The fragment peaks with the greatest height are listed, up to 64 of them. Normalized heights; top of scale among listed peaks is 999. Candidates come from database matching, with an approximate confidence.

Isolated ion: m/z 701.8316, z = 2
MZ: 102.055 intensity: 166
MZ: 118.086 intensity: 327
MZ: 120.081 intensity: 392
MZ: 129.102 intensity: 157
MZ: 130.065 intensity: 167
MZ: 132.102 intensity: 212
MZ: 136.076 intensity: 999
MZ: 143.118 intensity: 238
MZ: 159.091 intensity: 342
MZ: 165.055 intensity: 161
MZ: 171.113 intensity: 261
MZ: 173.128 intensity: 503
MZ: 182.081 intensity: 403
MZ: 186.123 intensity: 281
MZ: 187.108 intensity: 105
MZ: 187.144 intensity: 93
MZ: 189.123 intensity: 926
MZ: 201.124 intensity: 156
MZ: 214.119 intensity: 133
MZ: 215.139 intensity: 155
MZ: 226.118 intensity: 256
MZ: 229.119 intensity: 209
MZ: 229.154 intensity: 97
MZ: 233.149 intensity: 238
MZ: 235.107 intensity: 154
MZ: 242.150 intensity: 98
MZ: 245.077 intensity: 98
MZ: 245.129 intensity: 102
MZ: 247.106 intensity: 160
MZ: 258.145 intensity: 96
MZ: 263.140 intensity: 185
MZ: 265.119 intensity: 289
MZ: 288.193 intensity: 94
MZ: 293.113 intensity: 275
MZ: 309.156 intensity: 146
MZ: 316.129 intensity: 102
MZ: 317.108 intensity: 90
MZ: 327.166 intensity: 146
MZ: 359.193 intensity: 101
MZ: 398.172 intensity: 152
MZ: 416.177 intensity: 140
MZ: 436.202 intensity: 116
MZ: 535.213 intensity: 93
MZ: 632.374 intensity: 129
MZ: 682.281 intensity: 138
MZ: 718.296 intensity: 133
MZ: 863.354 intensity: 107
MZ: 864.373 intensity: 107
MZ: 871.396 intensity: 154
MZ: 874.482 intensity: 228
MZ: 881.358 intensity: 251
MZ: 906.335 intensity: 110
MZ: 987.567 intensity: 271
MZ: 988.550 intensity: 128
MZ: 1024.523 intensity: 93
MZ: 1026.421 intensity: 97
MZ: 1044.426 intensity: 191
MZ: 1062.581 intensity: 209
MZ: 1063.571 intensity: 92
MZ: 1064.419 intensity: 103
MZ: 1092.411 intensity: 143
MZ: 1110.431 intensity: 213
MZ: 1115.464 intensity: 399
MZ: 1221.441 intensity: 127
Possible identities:
- EDPQTFYYAVAV, probability 0.99
Mods: none | Calculated mass: 1401.6452 Da | Bond coverage: 7 of 11 | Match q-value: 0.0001 | Protein match: Serotransferrin (TF, P02787) | Position in protein: 108-119 | Cleavage: one end was not made by the enzyme
Peak assignments:
y1	118.086
y2	189.123
y3	288.193
b2	245.077
b6	718.296
b7	881.358
b8	1044.426
b9	1115.464
y2-H2O	171.113
b7-H2O	863.354
b8-H2O	1026.421
a1	102.055
int. AVA	242.150
int. PQT-H2O	309.156
int. PQT	327.166
int. YYA	398.172
imm. F	120.081
imm. Y	136.076

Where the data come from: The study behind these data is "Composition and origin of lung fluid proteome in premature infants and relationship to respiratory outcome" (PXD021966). The sample comes from Homo sapiens. Recorded for this sample: material: tracheal aspirate; clinical group: intubated premature infant with lung injury. The proteins underwent trypsin digestion. Measured on Q Exactive (HCD).